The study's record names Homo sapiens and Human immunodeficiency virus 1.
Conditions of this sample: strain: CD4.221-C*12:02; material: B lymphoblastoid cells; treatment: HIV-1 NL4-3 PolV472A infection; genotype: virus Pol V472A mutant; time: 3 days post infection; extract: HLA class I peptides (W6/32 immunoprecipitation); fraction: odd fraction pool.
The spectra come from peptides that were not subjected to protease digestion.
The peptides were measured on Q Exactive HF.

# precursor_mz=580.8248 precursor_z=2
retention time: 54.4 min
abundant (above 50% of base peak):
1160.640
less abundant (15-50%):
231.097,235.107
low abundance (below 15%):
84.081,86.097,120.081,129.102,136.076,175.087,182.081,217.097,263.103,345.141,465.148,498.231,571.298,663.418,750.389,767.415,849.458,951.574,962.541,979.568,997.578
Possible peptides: {"(pyro)-QTRELRVLY": "90%"}
Monoisotopic mass: 1159.6350 Da
Bond coverage: 3 of 8
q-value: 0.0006
Source protein: Intercellular adhesion molecule 1 (ICAM1, P05362)
Precursor neutral mass: 1159.635 Da
Peaks accounted for: Imm-L/I (86.097), Imm-Y (136.076), y1 (182.081), b4 (498.231), y5 (663.418), b6-NH3 (750.389), b6 (767.415), b7-NH3 (849.458), a8 (951.574), b8-NH3 (962.541), b8 (979.568), precursor (1160.640)